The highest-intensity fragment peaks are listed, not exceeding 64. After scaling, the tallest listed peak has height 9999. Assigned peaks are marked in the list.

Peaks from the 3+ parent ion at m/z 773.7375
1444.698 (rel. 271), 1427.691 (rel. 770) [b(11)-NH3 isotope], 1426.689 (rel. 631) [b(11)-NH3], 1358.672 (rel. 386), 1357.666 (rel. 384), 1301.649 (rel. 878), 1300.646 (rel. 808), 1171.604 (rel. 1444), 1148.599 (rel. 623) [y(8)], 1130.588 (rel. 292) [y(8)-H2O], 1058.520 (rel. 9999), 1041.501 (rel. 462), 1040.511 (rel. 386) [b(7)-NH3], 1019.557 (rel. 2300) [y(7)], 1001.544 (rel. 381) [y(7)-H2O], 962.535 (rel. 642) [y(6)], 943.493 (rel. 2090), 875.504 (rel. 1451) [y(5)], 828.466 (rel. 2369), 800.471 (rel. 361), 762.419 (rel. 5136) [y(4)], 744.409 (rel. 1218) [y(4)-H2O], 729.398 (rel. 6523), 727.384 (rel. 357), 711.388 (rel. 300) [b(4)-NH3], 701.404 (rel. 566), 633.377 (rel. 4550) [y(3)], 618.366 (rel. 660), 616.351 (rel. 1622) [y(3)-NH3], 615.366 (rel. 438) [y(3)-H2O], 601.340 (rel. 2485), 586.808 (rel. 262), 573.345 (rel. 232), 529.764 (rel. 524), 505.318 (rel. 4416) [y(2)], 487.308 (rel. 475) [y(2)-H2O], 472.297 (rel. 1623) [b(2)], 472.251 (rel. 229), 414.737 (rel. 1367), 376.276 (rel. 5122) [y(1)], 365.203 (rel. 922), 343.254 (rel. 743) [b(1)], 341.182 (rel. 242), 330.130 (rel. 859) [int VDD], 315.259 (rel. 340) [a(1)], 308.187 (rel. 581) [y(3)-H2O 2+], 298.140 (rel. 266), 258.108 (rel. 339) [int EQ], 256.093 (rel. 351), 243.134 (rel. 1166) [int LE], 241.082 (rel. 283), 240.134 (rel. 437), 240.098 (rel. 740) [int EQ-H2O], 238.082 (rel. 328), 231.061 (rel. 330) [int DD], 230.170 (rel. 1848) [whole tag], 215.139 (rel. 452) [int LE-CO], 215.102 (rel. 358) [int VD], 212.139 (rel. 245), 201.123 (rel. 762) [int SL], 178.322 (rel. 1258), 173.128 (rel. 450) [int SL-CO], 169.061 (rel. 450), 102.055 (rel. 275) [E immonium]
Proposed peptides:
1) [+229.1629]-LEQQVDDLEGSLEQEK[+229.1629] with an M+1 precursor, probability 90%
Calculated mass: 2317.2055 Da
Matched intensity: 53%
Backbone bonds with an ion: 10 of 15
Order not shown by the fragments: Q3-L8

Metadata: The material is from Mus musculus. Experimental condition: strain: C57BL/6J; material: quadriceps muscle; extract: TiO2 phosphopeptide enrichment (acetyl-lysine flow-through); sex: male; mixed groups: young, aged, aged + Corylin, pooled reference. The peptides result from digestion with trypsin. Instrument of acquisition: Orbitrap Fusion Lumos.